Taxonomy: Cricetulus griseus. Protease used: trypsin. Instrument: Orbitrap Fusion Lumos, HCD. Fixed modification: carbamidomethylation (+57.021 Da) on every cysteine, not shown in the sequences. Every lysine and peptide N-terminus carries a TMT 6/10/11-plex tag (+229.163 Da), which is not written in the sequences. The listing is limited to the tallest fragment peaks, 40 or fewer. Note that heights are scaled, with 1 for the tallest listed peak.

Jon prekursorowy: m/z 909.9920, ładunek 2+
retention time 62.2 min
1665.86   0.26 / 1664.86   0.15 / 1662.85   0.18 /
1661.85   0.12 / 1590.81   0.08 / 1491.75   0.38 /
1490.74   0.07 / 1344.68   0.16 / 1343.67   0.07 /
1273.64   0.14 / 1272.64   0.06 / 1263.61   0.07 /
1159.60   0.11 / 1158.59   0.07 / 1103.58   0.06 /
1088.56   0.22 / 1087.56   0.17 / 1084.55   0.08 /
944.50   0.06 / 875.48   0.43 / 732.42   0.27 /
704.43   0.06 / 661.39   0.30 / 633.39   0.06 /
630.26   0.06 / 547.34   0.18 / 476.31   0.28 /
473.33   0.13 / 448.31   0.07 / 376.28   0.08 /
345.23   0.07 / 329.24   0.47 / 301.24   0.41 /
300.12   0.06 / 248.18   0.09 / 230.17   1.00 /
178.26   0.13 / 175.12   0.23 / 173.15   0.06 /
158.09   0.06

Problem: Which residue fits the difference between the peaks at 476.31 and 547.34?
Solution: It works out to 71.03, which fits alanine (A) (residue mass 71.04).

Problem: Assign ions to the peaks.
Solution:
- y1 +R, 175.12
- y3 +GL, 345.23
- y8, 875.48
- y10 +PD, 1087.56
- y11 +A, 1158.59
- y12 +N, 1272.64
- y13 +A, 1343.67
- y14 +F, 1490.74
- b1 +V, 329.24
- b2 +F, 476.31
- b3 +A, 547.34
- b4 +N, 661.39
- b5 +A, 732.42
- b7 +PD, 944.50
- y1-NH3, 158.09
- a1, 301.24
- a2, 448.31
- a4, 633.39
- a5, 704.43
- PDS internal, 300.12
- PDSACV internal, 630.26
- whole tag, 230.17
- y10 13C, 1088.56
- y11 13C, 1159.60

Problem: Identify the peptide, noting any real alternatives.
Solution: VFANAPDSACVIGLR [99%]

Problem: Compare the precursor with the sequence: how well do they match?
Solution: Calc. m/z 909.9903, error +1.8 ppm.

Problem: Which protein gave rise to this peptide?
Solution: ATP-dependent 6-phosphofructokinase (Pfkl, A0A8C2M7T8), residues 699 to 713 (not unique: other genes encoding it, 1).

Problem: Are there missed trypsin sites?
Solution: None present.